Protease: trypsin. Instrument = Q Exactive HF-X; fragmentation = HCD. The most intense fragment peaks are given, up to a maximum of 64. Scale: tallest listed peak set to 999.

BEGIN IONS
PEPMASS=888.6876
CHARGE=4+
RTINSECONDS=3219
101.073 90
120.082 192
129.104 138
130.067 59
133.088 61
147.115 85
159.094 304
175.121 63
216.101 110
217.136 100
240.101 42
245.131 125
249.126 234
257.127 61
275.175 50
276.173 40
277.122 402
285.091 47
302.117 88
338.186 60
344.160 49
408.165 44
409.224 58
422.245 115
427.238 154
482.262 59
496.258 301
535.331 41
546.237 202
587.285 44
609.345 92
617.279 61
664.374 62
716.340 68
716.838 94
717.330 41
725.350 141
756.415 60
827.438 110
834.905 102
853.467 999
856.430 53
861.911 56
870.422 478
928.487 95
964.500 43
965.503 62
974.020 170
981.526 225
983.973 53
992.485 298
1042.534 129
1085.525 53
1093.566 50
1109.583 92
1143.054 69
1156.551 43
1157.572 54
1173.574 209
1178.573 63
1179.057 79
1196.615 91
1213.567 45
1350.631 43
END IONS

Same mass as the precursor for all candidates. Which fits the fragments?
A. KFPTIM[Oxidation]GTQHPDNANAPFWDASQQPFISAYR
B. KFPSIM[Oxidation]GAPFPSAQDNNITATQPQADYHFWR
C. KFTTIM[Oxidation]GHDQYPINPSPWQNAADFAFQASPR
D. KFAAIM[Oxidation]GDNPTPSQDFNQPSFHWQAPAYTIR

Candidate A. b and y ions matched: 16 for A, 2 for B, 3 for C and 2 for D.

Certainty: 99%
Ion assignments:
m/z 175.121: y1+
m/z 338.186: y2+
m/z 409.224: y3+
m/z 496.258: y4+
m/z 609.345: y5+
m/z 756.415: y6+
m/z 853.467: y7+
m/z 427.238: y7++
m/z 981.526: y8+
m/z 1109.583: y9+
m/z 1196.615: y10+
m/z 276.173: b2+
m/z 834.905: b15++
m/z 870.422: b16++
m/z 992.485: b18++
m/z 1085.525: b19++
m/z 964.500: y8-NH3+
m/z 482.262: y8-H2O++
m/z 861.911: b16-NH3++
m/z 983.973: b18-NH3++
m/z 1213.567: b22-NH3++
m/z 216.101: int. SQ
m/z 217.136: int. FP-CO
m/z 245.131: int. FP
m/z 257.127: int. QQ
m/z 302.117: int. WD
m/z 344.160: int. SQQ
m/z 617.279: int. PFWDA
m/z 101.073: imm(Q)
m/z 120.082: imm(F)
m/z 159.094: imm(W)